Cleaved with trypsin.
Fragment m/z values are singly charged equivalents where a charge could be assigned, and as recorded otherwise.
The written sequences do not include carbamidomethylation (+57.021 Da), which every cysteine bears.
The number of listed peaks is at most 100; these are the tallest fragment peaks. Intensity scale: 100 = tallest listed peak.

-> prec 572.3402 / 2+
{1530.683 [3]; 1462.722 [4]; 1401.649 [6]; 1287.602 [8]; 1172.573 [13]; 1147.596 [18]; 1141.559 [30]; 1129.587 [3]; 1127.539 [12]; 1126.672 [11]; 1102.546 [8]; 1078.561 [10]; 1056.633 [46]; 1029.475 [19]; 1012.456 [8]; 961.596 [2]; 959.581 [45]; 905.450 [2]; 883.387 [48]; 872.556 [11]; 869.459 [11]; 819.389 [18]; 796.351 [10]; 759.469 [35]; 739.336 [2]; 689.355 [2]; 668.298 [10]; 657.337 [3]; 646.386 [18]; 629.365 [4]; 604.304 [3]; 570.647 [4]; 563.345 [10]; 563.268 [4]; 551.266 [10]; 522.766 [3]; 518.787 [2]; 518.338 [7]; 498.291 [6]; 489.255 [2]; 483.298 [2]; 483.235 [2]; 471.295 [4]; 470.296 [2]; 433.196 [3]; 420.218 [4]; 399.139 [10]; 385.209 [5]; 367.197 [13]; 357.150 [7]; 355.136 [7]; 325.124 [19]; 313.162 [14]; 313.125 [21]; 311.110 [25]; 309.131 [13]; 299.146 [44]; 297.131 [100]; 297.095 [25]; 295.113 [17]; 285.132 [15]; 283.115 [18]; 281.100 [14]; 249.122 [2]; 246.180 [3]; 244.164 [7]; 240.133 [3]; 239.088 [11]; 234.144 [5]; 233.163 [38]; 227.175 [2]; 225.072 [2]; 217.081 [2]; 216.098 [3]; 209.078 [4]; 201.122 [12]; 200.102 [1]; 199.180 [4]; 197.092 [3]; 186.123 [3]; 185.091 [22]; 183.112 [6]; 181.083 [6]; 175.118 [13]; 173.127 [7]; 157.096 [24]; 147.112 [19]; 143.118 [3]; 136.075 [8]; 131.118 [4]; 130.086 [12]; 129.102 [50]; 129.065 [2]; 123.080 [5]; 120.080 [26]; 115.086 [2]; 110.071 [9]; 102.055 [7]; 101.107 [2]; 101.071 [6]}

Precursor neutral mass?
Computed: 1142.666 Da. Method: (m/z − 1.00728) × 2.

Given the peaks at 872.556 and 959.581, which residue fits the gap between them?
Observed 87.025, residue mass 87.032, matched to serine (S).

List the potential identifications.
{"SPSLLQSGVKK": "99%"}

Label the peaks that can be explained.
- 101.071: Imm-Q
- 101.107: Imm-K
- 129.102: y1-H2O
- 130.086: y1-NH3
- 147.112: y1
- 157.096: a2
- 185.091: b2
- 367.197: b4-H2O
- 385.209: b4
- 470.296: a5
- 471.295: y9-H2O++
- 498.291: b5
- 629.365: y6-NH3
- 646.386: y6
- 759.469: y7
- 869.459: b9
- 872.556: y8
- 959.581: y9
- 1056.633: y10

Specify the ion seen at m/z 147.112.
The annotation at m/z 147.112 is y1, which stands for the last residue (K), charge 1+.

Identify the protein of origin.
Myb-binding protein 1A (Mybbp1a, Q7TPV4, Mus musculus), residues 1323 to 1333.

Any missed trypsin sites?
Yes: after K10 (1 in all).

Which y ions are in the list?
y1, y6, y7, y8, y9 and y10.